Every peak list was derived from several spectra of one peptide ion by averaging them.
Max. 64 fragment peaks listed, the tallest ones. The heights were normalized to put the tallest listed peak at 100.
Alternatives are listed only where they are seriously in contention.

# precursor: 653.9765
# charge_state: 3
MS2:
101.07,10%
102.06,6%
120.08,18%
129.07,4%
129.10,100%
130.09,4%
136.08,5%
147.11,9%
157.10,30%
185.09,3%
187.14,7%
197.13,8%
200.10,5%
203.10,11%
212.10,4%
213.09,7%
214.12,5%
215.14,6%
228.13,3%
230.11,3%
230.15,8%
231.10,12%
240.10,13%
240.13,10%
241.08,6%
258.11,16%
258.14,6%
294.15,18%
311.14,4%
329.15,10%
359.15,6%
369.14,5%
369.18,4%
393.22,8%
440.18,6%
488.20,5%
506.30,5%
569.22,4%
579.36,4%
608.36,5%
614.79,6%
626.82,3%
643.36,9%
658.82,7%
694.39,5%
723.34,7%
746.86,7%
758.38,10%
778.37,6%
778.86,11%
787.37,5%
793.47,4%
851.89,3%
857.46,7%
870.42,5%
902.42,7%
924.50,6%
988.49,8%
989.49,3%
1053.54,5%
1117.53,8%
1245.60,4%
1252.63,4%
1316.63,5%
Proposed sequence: (carb)-ITEQEAQEMVDHLVM(ox)K
Confidence: firm
Chemical formula: C81H134N22O30S2; Calculated mass: 1958.9078 Da; Matched intensity: 82%; From protein: Formate acetyltransferase 1 (pflB, P09373); Residues: 297-312; Protein's organism: Escherichia coli; Residues the ladder does not order: none
Matched peaks: y1+ 147.11 | y2+ 294.15 | y3+ 393.22 | y4+ 506.30 | y5+ 643.36 | y6+ 758.38 | y7+ 857.46 | y8+ 988.49 | y9+ 1117.53 | y10+ 1245.60 | y11+ 1316.63 | y11++ 658.82 | y12++ 723.34 | y13++ 787.37 | y14++ 851.89 | y15++ 902.42 | b1+ 157.10 | b2+ 258.14 | y1-NH3+ 130.09 | y5-CH4SO+ 579.36 | y6-CH4SO+ 694.39 | y7-CH4SO+ 793.47 | y8-CH4SO+ 924.50 | y9-CH4SO+ 1053.54 | y10-NH3++ 614.79 | y11-CH4SO+ 1252.63 | y11-CH4SO++ 626.82 | y13-H2O++ 778.37 | y13-NH3++ 778.86 | y15-CH4SO++ 870.42 | b2-H2O+ 240.13 | b3-H2O+ 369.18 | a1+ 129.10 | a2+ 230.15 | internal-AQ 200.10 | internal-TE-CO 203.10 | internal-TE-H2O 213.09 | internal-EQ-CO 230.11 | internal-TE 231.10 | internal-EQ-H2O 240.10 | internal-EQ 258.11 | internal-QEA-H2O 311.14 | internal-QEA 329.15 | internal-TEQ 359.15 | internal-TEQE 488.20 | imm. Q 101.07 | imm. E 102.06 | y8+ M+1 989.49

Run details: Sample: Escherichia coli. The fragmentation method was HCD.